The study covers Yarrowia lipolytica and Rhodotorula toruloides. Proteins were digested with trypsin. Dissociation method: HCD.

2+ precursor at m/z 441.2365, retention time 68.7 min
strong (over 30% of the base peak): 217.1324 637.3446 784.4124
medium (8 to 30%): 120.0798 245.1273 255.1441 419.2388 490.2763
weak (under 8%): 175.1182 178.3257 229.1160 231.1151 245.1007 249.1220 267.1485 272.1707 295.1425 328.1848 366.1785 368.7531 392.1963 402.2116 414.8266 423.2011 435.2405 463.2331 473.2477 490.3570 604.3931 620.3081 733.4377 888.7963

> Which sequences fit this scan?
PFFAFPR 0.99

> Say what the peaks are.
y5 = 637.34, y6 = 784.41, a2 = 217.13, y4 = 490.28, b2 = 245.13, immonium F = 120.08, y2-NH3 = 255.14, y3 = 419.24, y2 = 272.17, b3 = 392.20, internal FF-CO = 267.15, y3-NH3 = 402.21, y1 = 175.12, b4 = 463.23, internal FF = 295.14, a4 = 435.24, internal FFA = 366.18, y4-NH3 = 473.25

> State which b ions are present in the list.
b2, b3 and b4.